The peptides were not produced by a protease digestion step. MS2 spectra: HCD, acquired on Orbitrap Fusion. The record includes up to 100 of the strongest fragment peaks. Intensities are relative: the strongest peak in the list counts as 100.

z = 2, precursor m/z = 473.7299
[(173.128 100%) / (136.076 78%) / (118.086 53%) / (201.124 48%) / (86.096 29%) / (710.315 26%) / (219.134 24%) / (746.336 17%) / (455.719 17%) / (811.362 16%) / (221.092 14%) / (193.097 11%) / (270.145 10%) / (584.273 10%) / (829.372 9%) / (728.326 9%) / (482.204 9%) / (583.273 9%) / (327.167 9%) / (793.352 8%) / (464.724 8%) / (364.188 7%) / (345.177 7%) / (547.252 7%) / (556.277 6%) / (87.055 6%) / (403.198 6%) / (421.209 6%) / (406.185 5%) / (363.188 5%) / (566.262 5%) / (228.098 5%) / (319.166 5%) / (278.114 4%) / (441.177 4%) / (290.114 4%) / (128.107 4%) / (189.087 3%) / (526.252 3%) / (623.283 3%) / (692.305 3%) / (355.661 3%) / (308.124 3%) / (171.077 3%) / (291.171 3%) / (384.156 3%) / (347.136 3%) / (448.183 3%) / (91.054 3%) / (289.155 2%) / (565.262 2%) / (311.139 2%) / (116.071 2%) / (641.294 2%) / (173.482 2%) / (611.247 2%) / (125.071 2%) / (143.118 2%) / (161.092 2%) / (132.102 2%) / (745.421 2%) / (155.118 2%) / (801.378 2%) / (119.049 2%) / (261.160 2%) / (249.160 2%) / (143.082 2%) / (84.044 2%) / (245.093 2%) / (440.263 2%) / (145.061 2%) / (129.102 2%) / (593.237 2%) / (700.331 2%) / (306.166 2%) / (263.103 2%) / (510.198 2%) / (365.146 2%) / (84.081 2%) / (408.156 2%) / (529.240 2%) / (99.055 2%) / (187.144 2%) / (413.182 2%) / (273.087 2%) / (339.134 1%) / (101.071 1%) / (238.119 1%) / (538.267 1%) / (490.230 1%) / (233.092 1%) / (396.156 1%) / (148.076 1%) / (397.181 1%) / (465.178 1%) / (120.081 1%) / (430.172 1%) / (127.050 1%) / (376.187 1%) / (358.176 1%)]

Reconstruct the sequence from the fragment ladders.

Precursor m/z 473.7299, charge 2+, neutral mass 945.445 Da.

Here is the y series, read from the C-terminus and starting from water plus a proton (19.018):
y1 118.086: +99.068 = V
y2 219.134: +101.048 = T
y3 306.166: +87.032 = S
y4 363.188: +57.022 = G
y5 526.252: +163.064 = Y
y6 583.273: +57.021 = G
y7 746.336: +163.063 = Y
The last y ion falls 200.12 short of MH+, which corresponds to a gap consistent with L/I + S, or T + V

With a proton (1.007) as the starting point, the b ladder from the N-terminus reads:
b2 201.124: +200.117 = a gap consistent with L/I + S, or T + V
b3 364.188: +163.064 = Y
b4 421.209: +57.021 = G
b5 584.273: +163.064 = Y
b6 641.294: +57.021 = G
b7 728.326: +87.032 = S
b8 829.372: +101.046 = T
Remaining mass between the last b ion and MH+ - H2O: 99.07 = V

Putting the steps together: {200.117}YGYGSTV. This is not a full sequence.

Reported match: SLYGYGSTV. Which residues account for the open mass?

SL weighs 200.116, for the gap of 200.117.
Its calculated mass is 945.444 Da, and the precursor gives 945.445.

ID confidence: 99%
Peak labels: 173.128 -> a2, 136.076 -> Y immonium, 118.086 -> y1, 201.124 -> b2, 86.096 -> L/I immonium, 710.315 -> b7-H2O, 219.134 -> y2, 746.336 -> y7, 811.362 -> b8-H2O, 221.092 -> internal-YG, 193.097 -> internal-YG-CO, 584.273 -> b5, 829.372 -> b8, 728.326 -> b7, 583.273 -> y6, 464.724 -> precursor-H2O^2, 364.188 -> b3, 345.177 -> y4-H2O, 556.277 -> a5, 403.198 -> b4-H2O, 421.209 -> b4, 363.188 -> y4, 566.262 -> b5-H2O, 278.114 -> internal-GYG, 441.177 -> internal-YGYG, 290.114 -> internal-YGS-H2O, 189.087 -> internal-ST, 526.252 -> y5, 623.283 -> b6-H2O, 308.124 -> internal-YGS, 171.077 -> internal-ST-H2O, 384.156 -> internal-YGY, 565.262 -> y6-H2O, 641.294 -> b6, 161.092 -> internal-ST-CO, 801.378 -> a8, 145.061 -> internal-GS, 700.331 -> a7, 306.166 -> y3, 365.146 -> internal-GYGS, 127.050 -> internal-GS-H2O